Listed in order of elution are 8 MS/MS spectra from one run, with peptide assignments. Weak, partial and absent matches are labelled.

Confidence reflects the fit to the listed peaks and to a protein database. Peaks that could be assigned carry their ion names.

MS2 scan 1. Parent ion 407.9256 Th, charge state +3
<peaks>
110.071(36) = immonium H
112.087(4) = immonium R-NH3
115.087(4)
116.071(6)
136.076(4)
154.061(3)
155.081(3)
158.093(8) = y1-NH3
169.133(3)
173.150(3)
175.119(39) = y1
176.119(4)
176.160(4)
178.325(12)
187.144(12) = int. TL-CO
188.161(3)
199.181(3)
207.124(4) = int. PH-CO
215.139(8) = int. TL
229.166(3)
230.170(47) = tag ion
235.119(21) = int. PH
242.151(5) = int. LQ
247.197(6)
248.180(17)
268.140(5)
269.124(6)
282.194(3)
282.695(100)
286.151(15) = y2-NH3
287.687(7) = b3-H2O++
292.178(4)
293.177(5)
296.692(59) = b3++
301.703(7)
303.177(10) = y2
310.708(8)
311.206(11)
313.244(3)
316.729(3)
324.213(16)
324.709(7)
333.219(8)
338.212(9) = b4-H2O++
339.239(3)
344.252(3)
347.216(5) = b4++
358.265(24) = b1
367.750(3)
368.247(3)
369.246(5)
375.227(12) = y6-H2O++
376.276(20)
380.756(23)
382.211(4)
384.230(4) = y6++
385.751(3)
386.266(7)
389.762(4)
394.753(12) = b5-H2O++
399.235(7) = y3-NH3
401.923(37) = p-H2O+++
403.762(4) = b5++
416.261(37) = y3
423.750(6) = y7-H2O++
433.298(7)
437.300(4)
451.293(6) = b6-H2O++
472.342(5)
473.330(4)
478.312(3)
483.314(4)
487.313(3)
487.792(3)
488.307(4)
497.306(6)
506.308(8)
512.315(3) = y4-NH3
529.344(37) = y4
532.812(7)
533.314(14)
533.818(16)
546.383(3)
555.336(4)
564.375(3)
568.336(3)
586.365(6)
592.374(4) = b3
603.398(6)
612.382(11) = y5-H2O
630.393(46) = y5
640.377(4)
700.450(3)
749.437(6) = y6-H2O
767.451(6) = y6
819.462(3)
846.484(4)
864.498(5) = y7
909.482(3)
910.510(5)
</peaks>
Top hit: [TMT6plex]-KPHTLLQR (55%) or K[TMT6plex]PHTLLQR (40%)
The peaks do not settle the modification site.

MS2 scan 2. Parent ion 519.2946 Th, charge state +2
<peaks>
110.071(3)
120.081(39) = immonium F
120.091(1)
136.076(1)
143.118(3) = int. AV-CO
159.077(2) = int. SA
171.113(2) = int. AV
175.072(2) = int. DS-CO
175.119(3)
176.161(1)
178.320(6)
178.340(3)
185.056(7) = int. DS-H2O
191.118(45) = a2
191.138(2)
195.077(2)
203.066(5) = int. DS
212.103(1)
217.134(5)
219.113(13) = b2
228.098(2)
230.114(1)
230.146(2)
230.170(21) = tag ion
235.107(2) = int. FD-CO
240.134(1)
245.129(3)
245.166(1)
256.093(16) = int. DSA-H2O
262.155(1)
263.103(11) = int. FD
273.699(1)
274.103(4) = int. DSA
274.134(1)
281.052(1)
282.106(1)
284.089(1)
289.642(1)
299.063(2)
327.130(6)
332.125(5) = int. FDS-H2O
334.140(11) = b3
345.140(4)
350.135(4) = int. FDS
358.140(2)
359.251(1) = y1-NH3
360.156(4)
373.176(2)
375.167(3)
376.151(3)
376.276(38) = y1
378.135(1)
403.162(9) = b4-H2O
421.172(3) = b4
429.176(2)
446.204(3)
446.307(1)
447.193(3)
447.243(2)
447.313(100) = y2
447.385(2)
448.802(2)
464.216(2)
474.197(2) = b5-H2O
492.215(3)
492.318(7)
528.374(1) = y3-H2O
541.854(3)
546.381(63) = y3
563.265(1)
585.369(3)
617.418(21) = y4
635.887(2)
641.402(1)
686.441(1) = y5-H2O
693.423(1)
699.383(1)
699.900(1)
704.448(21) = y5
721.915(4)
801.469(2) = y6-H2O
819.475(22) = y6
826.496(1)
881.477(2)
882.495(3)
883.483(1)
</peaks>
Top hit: AFDSAVAK[TMT6plex] (99%)
Explained intensity: 79%

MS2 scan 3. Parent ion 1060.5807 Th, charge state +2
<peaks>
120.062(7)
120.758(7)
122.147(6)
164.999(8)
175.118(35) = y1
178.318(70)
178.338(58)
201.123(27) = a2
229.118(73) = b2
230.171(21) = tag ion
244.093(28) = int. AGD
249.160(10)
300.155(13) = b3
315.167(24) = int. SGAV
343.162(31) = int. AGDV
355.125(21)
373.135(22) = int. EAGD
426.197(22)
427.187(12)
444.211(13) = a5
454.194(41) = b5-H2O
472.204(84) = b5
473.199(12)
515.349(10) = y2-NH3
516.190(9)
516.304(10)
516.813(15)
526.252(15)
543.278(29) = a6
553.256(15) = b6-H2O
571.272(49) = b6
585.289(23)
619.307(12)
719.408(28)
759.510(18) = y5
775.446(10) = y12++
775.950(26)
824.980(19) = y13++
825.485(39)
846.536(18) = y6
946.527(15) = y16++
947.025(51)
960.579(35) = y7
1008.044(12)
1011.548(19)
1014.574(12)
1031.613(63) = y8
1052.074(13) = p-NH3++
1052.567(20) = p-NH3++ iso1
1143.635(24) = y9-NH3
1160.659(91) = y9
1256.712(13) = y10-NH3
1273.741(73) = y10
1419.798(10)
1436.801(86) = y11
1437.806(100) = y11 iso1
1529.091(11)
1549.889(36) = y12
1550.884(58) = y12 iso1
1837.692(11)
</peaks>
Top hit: VEAGDVIYIEANSGAVK[TMT6plex]R (99%)
Explained intensity: 69%

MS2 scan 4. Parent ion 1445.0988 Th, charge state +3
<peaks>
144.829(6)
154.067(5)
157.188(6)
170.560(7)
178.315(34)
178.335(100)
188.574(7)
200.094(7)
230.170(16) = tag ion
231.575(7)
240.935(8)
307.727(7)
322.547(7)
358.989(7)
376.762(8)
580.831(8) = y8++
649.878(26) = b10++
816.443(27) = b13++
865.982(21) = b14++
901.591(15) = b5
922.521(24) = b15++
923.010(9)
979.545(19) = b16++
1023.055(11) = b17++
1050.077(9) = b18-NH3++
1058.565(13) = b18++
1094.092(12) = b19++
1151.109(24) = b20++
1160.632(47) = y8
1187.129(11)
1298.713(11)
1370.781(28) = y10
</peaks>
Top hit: [TMT6plex]-VGGTK[TMT6plex]PAGGDFGEVLNSAANASATTTEPLPEK[TMT6plex]TQESL with an M+1 precursor (90%)
Explained intensity: 55%

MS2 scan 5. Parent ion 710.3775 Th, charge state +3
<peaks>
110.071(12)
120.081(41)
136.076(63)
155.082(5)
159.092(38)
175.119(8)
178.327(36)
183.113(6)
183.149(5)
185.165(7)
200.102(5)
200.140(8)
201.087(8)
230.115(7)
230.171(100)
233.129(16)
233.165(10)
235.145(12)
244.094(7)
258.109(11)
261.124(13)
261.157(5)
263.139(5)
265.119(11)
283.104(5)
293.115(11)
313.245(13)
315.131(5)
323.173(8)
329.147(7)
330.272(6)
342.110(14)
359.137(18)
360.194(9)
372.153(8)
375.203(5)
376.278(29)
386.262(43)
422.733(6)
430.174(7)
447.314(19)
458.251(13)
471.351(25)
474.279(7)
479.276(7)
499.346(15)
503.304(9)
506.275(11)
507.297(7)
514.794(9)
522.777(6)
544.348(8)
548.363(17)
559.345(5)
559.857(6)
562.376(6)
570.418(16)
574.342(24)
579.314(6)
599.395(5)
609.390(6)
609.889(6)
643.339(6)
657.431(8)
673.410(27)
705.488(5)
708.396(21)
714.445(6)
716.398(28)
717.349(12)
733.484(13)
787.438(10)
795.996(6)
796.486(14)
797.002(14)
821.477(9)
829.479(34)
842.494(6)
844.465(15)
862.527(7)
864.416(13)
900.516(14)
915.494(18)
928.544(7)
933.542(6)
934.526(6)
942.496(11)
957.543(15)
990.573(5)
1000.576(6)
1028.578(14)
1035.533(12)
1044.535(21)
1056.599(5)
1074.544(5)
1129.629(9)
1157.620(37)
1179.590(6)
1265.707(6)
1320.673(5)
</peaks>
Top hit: no reliable match

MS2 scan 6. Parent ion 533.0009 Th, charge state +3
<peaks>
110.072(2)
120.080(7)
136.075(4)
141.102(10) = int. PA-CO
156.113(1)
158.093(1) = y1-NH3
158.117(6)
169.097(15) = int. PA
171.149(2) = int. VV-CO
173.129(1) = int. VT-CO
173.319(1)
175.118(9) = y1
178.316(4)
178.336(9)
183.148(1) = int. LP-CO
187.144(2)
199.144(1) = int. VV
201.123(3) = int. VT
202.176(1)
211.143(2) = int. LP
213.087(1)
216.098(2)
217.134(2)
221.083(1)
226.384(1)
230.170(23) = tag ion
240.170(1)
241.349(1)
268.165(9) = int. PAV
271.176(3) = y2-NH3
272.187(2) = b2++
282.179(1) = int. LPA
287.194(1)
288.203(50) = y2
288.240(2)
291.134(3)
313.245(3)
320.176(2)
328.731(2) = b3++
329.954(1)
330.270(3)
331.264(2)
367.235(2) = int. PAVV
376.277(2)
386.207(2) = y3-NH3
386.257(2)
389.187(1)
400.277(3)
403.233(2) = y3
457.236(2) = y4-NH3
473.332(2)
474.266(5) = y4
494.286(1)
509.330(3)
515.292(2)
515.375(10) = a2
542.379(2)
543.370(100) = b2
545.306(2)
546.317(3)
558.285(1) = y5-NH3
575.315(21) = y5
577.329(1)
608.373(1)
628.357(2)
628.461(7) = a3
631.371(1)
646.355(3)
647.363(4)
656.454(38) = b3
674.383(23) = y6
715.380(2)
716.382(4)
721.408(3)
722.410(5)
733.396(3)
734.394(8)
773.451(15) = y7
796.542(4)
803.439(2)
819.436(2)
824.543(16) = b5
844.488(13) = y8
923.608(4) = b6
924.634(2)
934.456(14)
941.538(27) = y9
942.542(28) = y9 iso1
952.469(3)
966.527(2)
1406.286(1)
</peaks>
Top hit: [TMT6plex]-LK[Lactyl]LPAVVTADLR (75%)

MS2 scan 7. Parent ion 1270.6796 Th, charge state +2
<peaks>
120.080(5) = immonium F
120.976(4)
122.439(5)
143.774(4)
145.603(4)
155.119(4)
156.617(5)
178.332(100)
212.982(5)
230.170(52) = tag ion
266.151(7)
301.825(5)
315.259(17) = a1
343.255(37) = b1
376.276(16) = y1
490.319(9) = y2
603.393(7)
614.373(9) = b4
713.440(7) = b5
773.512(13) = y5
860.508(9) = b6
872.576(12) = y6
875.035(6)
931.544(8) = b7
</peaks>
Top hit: [TMT6plex]-LPSSVFASEFEEDVGLLNK[TMT6plex] with an M+1 precursor (90%)
Explained intensity: 56%

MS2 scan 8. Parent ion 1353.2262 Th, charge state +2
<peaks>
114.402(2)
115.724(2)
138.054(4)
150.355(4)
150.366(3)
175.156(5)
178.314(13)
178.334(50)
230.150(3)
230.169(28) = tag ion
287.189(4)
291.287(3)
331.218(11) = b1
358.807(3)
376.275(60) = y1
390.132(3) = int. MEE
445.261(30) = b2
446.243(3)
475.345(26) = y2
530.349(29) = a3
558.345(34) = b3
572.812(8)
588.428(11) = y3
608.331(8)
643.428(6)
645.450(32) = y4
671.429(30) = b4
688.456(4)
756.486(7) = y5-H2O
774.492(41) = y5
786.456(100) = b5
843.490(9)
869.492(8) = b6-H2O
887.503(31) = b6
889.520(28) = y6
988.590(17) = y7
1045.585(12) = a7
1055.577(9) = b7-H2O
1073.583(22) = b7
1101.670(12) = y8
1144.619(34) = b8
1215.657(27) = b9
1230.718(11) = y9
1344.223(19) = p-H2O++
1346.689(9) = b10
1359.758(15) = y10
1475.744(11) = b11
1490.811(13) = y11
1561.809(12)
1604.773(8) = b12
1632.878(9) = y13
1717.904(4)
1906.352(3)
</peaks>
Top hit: [TMT6plex]-TNILDTWAAMEELVDEGLVK[TMT6plex] (99%)
Explained intensity: 83%

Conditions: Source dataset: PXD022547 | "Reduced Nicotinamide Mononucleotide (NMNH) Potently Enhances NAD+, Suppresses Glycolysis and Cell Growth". Species of origin: Homo sapiens. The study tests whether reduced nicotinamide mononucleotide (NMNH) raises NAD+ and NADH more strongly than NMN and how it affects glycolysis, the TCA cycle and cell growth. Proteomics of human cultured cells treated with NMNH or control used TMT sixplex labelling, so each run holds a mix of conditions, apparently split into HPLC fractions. Sample conditions: material: cultured cells. Protease: trypsin. Data were collected with HCD fragmentation on Orbitrap Fusion Lumos.